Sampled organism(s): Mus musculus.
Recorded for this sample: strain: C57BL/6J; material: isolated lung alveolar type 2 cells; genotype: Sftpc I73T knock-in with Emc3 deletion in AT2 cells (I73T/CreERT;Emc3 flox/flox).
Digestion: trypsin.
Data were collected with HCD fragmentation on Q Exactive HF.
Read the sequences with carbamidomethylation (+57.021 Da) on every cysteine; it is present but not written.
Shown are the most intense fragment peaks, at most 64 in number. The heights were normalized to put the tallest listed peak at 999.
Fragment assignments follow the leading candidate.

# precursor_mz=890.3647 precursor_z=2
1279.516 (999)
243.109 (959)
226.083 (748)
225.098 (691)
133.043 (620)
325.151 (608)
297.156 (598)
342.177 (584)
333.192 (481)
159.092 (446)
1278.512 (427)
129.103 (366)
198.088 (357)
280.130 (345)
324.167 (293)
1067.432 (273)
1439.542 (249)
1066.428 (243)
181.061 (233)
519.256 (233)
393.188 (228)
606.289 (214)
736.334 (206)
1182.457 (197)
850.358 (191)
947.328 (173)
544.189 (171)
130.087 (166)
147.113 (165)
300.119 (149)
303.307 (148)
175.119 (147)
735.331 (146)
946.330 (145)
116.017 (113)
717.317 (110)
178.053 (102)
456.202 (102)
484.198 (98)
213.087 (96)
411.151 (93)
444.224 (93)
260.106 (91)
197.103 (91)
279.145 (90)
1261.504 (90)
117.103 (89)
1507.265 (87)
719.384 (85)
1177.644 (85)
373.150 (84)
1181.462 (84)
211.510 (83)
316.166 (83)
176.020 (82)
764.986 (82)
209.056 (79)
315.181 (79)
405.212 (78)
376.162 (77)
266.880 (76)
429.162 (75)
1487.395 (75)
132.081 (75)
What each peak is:
y1+ +K	147.11
y2+ +W	333.19
y4+ +GE	519.26
y5+ +S	606.29
y6+ +E	735.33
y7+ +D	850.36
y9+ +SE	1066.43
y10+ +D	1181.46
y11+ +P	1278.51
b2+ +QN	243.11
b3+ +V	342.18
y1-H2O+	129.10
y1-NH3+	130.09
y2-H2O+	315.18
y2-NH3+	316.17
y3-H2O+	444.22
y6-H2O+	717.32
b2-H2O+	225.10
b2-NH3+	226.08
b3-H2O+	324.17
b3-NH3+	325.15
b4-H2O+	484.20
internal PD	213.09
internal VC	260.11
internal PDS	300.12
internal GEW	373.15
internal PDSE	429.16
internal PDSED	544.19
immonium C(cam)	133.04
immonium W	159.09
y9+ 13C	1067.43
Ranking:
#1 QNVCPDSEDESGEWK (99%)
PTMs: only the fixed ones
Chemical formula: C72H106N20O31S
Protein match: Glutamyl aminopeptidase (Enpep, P16406)
Position in protein: 67-81
Organism: Mus musculus
Observed mass: 1778.715 Da
Peptide ends: one end was not made by the enzyme
Order not shown by the fragments: Q1-N2, S7-E8, G12-E13